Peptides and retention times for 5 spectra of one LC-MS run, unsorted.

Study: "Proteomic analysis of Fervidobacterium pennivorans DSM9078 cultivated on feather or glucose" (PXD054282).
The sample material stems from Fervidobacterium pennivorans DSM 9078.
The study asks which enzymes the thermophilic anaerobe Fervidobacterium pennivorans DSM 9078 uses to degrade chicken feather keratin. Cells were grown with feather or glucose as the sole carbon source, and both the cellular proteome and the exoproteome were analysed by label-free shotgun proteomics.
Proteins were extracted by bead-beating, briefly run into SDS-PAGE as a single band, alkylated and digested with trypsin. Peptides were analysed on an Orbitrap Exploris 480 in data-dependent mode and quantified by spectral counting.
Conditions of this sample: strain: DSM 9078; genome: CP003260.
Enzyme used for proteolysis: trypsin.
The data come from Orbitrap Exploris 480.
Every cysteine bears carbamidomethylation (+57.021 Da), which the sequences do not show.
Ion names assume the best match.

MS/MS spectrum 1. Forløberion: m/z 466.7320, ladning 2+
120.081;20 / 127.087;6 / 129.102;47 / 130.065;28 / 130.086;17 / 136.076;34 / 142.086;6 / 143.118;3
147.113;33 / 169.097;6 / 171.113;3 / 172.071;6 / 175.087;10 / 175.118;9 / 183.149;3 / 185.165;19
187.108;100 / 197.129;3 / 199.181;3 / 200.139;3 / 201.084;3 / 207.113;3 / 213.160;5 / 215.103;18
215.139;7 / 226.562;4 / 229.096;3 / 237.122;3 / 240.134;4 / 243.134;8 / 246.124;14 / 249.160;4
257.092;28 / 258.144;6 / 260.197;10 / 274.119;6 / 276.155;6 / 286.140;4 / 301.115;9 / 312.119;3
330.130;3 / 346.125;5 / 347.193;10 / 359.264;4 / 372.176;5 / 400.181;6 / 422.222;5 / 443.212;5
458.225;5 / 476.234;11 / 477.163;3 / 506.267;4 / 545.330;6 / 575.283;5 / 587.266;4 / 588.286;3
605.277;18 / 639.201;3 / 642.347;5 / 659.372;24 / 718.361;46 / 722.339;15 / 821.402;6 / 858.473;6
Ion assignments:
147.113 y1 +K
276.155 y2 +E
347.193 y3 +A
476.234 y4 +E
605.277 y5 +E
718.361 y6 +L
215.103 b2 +DV
129.102 y1-H2O
130.086 y1-NH3
258.144 y2-H2O
458.225 y4-H2O
587.266 y5-H2O
187.108 a2
312.119 internal-EEA-H2O
330.130 internal-EEA
372.176 internal-LEE
443.212 internal-LEEA
Suggested sequence: DVLEEAEK
Match confidence: 0.99
RT (min): 32.7

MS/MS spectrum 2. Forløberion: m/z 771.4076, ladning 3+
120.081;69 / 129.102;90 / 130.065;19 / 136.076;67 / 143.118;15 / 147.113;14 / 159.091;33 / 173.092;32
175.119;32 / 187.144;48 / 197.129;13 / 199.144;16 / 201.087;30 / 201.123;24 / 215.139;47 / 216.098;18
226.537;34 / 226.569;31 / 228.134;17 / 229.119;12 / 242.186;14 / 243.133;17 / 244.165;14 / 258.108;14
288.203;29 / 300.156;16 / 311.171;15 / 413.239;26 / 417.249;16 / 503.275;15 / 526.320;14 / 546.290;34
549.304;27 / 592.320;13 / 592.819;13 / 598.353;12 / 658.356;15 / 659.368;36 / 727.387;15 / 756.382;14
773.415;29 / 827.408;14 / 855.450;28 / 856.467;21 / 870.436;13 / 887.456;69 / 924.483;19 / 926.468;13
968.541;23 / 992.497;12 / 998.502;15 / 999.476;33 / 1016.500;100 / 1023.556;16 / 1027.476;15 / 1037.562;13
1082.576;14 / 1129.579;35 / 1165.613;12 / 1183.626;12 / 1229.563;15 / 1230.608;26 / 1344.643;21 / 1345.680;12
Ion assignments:
175.119 y1 +R
288.203 y2 +L
417.249 y3 +E
546.290 y4 +E
659.368 y5 +L
773.415 y6 +N
887.456 y7 +N
1016.500 y8 +E
1129.579 y9 +L
242.186 b2 +IK
598.353 b5 +DLQ
727.387 b6 +E
855.450 b7 +Q
968.541 b8 +I
1082.576 b9 +N
1183.626 b10 +T
592.320 b10++
756.382 y6-NH3
870.436 y7-NH3
998.502 y8-H2O
999.476 y8-NH3
1165.613 b10-H2O
592.819 b10++ iso1
Suggested sequence: IKDLQEQINTLENNLEELR
Match confidence: 0.99
RT (min): 94.8

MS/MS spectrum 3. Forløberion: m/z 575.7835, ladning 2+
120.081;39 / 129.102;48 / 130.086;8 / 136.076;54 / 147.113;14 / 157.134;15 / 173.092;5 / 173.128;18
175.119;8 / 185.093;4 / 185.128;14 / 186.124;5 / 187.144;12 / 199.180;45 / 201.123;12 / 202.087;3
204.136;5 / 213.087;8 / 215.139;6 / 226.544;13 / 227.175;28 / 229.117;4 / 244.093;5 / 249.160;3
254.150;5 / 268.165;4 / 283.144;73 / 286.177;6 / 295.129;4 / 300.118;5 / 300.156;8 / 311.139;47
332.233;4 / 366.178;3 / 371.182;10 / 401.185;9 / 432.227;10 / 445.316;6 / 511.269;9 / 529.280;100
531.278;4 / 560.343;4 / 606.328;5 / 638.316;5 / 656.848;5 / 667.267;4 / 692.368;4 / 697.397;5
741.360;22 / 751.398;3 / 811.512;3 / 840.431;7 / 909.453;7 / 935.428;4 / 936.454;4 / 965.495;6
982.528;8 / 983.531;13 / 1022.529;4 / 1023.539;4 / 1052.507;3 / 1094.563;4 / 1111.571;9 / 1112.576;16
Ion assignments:
147.113 y1 +K
432.227 y4 +PGM
529.280 y5 +P
741.360 y7 +PD
371.182 y7++
840.431 y8 +V
311.139 b2 +FY
129.102 y1-H2O
130.086 y1-NH3
283.144 a2
185.093 internal-PD-CO
213.087 internal-PD
120.081 F immonium
136.076 Y immonium
Suggested sequence: FYVPDPPGMK
Match confidence: 0.98
Another precursor seems to contribute: ILLATVEGDIHDIGKK (3+), giving b2 227.175, y4 445.316, y5 560.343, y6 697.397, y9 982.528, y10 1111.571
RT (min): 63.8

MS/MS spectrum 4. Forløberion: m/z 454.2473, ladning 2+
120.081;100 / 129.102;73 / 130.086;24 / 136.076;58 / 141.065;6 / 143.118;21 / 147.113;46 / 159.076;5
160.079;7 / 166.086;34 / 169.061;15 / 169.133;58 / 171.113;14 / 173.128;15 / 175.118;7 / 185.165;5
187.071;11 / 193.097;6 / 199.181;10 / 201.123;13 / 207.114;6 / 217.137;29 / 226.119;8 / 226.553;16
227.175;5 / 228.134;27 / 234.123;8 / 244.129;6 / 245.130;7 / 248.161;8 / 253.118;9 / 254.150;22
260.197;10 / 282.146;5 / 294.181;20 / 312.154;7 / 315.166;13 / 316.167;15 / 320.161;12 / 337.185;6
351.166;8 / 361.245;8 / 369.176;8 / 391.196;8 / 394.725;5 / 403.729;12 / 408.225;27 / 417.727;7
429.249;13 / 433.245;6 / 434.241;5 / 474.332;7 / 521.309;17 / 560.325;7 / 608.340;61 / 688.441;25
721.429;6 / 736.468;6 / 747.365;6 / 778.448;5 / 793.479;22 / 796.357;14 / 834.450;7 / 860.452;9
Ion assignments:
147.113 y1 +K
294.181 y2 +F
408.225 y3 +N
521.309 y4 +L
608.340 y5 +S
721.429 y6 +I
778.448 y7 +G
187.071 b2 +EG
129.102 y1-H2O
130.086 y1-NH3
391.196 y3-NH3
169.061 b2-H2O
282.146 b3-H2O
369.176 b4-H2O
159.076 a2
315.166 internal-SLN
120.081 F immonium
Suggested sequence: EGISLNFK
Match confidence: 0.99
Another precursor seems to contribute: IGYVLLTK (2+), giving b2 171.113, y2 248.161, y3 361.245, b4 433.245, y4 474.332, y7 793.479
RT (min): 58.4

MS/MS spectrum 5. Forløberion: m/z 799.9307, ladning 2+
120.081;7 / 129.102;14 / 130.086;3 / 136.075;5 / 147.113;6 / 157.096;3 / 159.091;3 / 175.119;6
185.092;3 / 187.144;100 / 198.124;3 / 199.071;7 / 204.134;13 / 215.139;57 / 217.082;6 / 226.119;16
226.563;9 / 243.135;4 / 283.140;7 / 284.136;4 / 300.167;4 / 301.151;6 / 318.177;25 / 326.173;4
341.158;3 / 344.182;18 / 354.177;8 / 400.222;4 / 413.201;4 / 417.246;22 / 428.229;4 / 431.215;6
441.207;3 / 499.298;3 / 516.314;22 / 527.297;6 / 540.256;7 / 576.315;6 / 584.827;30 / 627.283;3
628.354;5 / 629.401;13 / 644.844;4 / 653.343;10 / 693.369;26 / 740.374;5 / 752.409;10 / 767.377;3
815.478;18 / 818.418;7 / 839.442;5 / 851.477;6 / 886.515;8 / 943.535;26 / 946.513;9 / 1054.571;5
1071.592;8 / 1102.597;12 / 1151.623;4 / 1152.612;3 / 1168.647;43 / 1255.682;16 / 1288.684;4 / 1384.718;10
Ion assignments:
147.113 y1 +K
204.134 y2 +G
318.177 y3 +N
417.246 y4 +V
516.314 y5 +V
629.401 y6 +I
815.478 y7 +W
886.515 y8 +A
943.535 y9 +G
1071.592 y10 +Q
1168.647 y11 +P
584.827 y11++
1255.682 y12 +S
1384.718 y13 +E
215.139 b2 +TL
344.182 b3 +E
431.215 b4 +S
129.102 y1-H2O
130.086 y1-NH3
300.167 y3-H2O
301.151 y3-NH3
400.222 y4-NH3
1054.571 y10-NH3
1151.623 y11-NH3
576.315 y11-NH3++
326.173 b3-H2O
413.201 b4-H2O
187.144 a2
157.096 internal-SP-CO
185.092 internal-SP
198.124 internal-PQ-CO
199.071 internal-ES-H2O
217.082 internal-ES
226.119 internal-PQ
243.135 internal-LE
283.140 internal-PQG
354.177 internal-PQGA
428.229 internal-GAWI
540.256 internal-PQGAW
653.343 internal-PQGAWI
159.091 W immonium
Suggested sequence: TLESPQGAWIVVNGK
Match confidence: 0.99
RT (min): 69.8